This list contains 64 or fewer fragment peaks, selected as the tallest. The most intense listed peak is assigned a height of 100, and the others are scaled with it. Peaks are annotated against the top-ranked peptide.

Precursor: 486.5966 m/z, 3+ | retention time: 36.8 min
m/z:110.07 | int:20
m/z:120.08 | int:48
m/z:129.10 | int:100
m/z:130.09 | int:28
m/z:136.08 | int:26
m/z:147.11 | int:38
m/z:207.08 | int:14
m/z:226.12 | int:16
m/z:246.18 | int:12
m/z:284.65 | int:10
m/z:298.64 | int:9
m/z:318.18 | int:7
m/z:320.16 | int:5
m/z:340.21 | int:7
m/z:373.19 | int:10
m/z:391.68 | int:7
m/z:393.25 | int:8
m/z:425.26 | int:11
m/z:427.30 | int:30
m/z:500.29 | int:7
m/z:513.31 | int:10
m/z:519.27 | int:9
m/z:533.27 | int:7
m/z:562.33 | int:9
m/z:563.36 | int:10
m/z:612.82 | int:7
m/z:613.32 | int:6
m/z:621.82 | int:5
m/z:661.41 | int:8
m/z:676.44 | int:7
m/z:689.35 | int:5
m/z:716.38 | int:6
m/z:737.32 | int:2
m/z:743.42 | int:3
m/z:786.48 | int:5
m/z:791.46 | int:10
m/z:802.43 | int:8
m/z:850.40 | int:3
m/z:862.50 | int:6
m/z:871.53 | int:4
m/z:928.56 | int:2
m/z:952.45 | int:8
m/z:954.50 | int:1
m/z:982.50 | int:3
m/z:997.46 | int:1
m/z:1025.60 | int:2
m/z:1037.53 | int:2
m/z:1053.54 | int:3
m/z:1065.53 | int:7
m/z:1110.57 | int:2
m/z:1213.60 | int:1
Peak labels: 147.11 = y1 +K, 246.18 = y2 +V, 393.25 = y3 +F, 563.36 = y5 +GI, 676.44 = y6 +L, 791.46 = y7 +D, 862.50 = y8 +A, 500.29 = y9++ +H, 621.82 = y11++ +EN, 298.64 = b5++, 391.68 = b7++ +AD, 952.45 = b9 +LG, 1065.53 = b10 +I, 533.27 = b10++, 129.10 = y1-H2O, 130.09 = y1-NH3, 612.82 = y11-H2O++, 613.32 = y11-NH3++, 1037.53 = a10, 318.18 = internal GIF, 110.07 = Imm-H, 120.08 = Imm-F
Match: SKENHADLGIFVK, probability 0.99
Modified residues: none | Elemental formula: C65H104N18O20 | Matched intensity: 62% | Protein match: Partitioning defective 3 homolog (Pard3, Q99NH2) | Protein positions: 610-622 | Stretches of unproven order: S1-K2, E3-N4
Apparently also in the isolation window: YGVNPGPIVGTTRK, charge 3, m/z 486.94; its peaks: 320.16 = b3, 562.33 = y5, 928.56 = y9, 954.50 = b10

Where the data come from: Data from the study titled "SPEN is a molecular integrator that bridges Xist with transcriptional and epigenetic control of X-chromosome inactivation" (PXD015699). Sample source (organism): Mus musculus. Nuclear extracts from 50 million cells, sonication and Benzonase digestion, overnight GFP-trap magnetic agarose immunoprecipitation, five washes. The sample: material: nuclear extract; extract: GFP-trap immunoprecipitate. Proteins were cut into peptides with trypsin. Acquired on Q Exactive HF-X with HCD.